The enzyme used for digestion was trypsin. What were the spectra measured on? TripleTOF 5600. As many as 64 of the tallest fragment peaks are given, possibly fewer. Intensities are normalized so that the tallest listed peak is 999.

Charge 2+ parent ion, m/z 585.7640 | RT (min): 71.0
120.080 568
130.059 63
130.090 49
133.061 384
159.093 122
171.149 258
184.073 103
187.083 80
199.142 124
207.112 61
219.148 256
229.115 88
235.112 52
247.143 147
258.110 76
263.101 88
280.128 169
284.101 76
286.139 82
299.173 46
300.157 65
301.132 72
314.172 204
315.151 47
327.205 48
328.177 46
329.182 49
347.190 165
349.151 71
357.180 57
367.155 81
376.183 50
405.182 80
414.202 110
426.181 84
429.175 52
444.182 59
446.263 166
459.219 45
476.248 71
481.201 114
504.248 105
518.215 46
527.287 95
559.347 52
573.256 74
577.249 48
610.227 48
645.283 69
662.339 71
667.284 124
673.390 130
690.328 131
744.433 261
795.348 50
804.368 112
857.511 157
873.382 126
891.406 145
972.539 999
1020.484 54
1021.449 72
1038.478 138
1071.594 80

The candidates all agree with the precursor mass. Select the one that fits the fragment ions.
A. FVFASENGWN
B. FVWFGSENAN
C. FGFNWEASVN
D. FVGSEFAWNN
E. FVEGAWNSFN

E = FVEGAWNSFN. The matched b and y ions number 3 for A, 3 for B, 2 for C, 3 for D and 13 for E.

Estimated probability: 99%
Fragment assignments: 120.080 -> immonium F, 133.061 -> y1, 219.148 -> a2, 280.128 -> y2, 247.143 -> b2, 891.406 -> b8, 1038.478 -> b9, 690.328 -> b6, 873.382 -> b8-H2O, 667.284 -> y5, 159.093 -> immonium W, 481.201 -> y4, 804.368 -> b7, 504.248 -> b5, 263.101 -> y2-NH3, 286.139 -> int(VEG), 367.155 -> y3, 258.110 -> int(EGA), 1021.449 -> b9-NH3, 349.151 -> y3-H2O, 476.248 -> a5, 795.348 -> y7, 376.183 -> b3, 577.249 -> prec-NH3++